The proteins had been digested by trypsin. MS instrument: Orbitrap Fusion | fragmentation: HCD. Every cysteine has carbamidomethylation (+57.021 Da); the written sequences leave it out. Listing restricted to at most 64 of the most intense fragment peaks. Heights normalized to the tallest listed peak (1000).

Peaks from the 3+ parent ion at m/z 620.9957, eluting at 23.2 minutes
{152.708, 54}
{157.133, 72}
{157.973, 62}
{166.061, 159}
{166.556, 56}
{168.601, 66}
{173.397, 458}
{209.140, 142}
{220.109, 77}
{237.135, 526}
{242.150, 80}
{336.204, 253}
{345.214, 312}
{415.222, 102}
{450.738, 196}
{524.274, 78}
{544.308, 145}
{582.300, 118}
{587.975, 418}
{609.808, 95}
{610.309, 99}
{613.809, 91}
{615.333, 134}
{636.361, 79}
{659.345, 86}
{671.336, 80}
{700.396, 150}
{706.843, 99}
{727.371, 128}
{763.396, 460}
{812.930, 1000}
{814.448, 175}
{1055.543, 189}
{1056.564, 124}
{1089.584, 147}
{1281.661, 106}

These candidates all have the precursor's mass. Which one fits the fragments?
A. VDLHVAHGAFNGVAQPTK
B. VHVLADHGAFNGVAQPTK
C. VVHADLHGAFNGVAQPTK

Result: B, VHVLADHGAFNGVAQPTK. b and y ions with a match: 12 for A, 17 for B and 14 for C.

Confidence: 99%
Explained peaks: a2 (209.140), b2 (237.135), b3 (336.204), y3 (345.214), b8(2+) (415.222), b9(2+) (450.738), b10(2+) (524.274), y5 (544.308), y17(3+) (587.975), b12(2+) (609.808), b12(2+) isotope (610.309), y12(2+) (613.809), b13(2+) (659.345), y13(2+) (671.336), y7 (700.396), y14(2+) (706.843), y15(2+) (763.396), y16(2+) (812.930), y8 (814.448), y11 (1089.584)